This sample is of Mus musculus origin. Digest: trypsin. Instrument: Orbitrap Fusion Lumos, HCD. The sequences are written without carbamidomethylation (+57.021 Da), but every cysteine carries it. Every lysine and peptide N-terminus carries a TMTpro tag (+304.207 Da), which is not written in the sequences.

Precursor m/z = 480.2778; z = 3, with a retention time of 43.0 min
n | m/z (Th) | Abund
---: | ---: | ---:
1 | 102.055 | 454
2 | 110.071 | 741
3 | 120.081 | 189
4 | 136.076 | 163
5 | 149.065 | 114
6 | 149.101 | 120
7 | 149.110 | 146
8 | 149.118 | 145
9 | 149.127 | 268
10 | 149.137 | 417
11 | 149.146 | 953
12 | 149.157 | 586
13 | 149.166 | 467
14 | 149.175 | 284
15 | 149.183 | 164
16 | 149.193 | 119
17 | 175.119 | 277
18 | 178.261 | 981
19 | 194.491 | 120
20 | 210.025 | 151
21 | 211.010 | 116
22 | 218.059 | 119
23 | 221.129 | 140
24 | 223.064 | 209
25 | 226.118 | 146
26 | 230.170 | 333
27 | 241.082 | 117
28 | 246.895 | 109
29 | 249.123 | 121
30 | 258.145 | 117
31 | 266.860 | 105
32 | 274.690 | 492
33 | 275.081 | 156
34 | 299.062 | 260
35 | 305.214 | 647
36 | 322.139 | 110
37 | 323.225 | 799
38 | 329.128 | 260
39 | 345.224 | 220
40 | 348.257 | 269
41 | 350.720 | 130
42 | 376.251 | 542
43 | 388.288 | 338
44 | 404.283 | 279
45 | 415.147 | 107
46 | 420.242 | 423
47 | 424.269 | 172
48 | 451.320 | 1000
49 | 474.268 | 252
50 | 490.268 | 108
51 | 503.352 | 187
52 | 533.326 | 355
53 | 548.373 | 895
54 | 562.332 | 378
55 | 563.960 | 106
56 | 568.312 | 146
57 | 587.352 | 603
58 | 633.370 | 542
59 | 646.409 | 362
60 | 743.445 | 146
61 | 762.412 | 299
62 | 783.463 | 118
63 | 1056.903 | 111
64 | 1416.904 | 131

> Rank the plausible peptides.
AWAEEPK
ID confidence: 98%

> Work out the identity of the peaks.
102.055 [imm. E] | 274.690 [y2++] | 305.214 [tag ion] | 348.257 [a1] | 376.251 [b1] | 451.320 [y1] | 474.268 [p-H2O+++] | 548.373 [y2] | 562.332 [b2] | 633.370 [b3] | 762.412 [b4]

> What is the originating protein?
Carbamoyl-phosphate synthetase 2, aspartate transcarbamylase, and dihydroorotase (Cad, F6S3Z3), residues 153 to 159.

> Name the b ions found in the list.
b1, b2, b3 and b4.

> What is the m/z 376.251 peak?
That's b1 at m/z 376.251, in other words the first residue (A), charge 1+.